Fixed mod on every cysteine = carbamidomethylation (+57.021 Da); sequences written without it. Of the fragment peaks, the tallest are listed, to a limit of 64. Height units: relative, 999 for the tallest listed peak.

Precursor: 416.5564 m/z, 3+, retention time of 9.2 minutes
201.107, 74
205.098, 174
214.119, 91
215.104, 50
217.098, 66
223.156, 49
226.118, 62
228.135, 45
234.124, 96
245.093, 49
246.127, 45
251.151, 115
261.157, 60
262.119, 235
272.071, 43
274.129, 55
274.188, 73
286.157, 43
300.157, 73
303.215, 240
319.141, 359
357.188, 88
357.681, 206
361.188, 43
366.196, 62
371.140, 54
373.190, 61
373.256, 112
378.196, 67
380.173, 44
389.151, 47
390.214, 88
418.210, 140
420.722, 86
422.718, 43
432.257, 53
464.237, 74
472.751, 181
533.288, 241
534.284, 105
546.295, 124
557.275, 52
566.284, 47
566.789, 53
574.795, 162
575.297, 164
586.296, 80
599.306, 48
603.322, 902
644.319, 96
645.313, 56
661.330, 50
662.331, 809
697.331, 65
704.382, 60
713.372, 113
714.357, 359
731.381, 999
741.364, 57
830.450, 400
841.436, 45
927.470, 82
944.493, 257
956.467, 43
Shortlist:
#1 VGFNVQGNEKR: very strong
Molecular formula: C53H86N18O17
Precursor mass error: +4.4 ppm
Share of listed intensity explained: 66%
Backbone bonds with an ion: 8 of 10
Source protein: Apolipophorin isoform X1 (LOC113521068, A0A6J1X726)
Location: 1085-1095
Observed mass: 1246.647 Da
Assignments:
201.107, 74 [?]
205.098, 174 [int GF]
214.119, 91 [int NV]
215.104, 50 [?]
217.098, 66 [?]
223.156, 49 [?]
226.118, 62 [?]
228.135, 45 [int VQ]
234.124, 96 [int FN-CO]
245.093, 49 [?]
246.127, 45 [?]
251.151, 115 [?]
261.157, 60 [?]
262.119, 235 [int FN]
272.071, 43 [?]
274.129, 55 [?]
274.188, 73 [?]
286.157, 43 [b3-H2O]
300.157, 73 [?]
303.215, 240 [y2]
319.141, 359 [int GFN]
357.188, 88 [y6-H2O^2+]
357.681, 206 [y6-NH3^2+]
361.188, 43 [int FNV]
366.196, 62 [y6^2+]
371.140, 54 [?]
373.190, 61 [?]
373.256, 112 [?]
378.196, 67 [?]
380.173, 44 [?]
389.151, 47 [?]
390.214, 88 [a4]
418.210, 140 [b4]
420.722, 86 [?]
422.718, 43 [?]
432.257, 53 [y3]
464.237, 74 [y8-NH3^2+]
472.751, 181 [y8^2+]
533.288, 241 [?]
534.284, 105 [?]
546.295, 124 [y4]
557.275, 52 [?]
566.284, 47 [y10-NH3^2+]
566.789, 53 [y10-NH3^2+ M+1]
574.795, 162 [y10^2+]
575.297, 164 [y10^2+ M+1]
586.296, 80 [y5-NH3]
599.306, 48 [?]
603.322, 902 [y5]
644.319, 96 [?]
645.313, 56 [?]
661.330, 50 [?]
662.331, 809 [?]
697.331, 65 [?]
704.382, 60 [?]
713.372, 113 [y6-H2O]
714.357, 359 [y6-NH3]
731.381, 999 [y6]
741.364, 57 [?]
830.450, 400 [y7]
841.436, 45 [?]
927.470, 82 [y8-NH3]
944.493, 257 [y8]
956.467, 43 [?]

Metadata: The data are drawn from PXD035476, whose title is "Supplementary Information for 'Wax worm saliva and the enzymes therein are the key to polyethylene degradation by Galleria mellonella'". Organism of origin: Galleria mellonella. Experimental condition: material: saliva; time: larva; medium: beeswax. Proteolysis was carried out with trypsin. Which instrument? Q Exactive HF.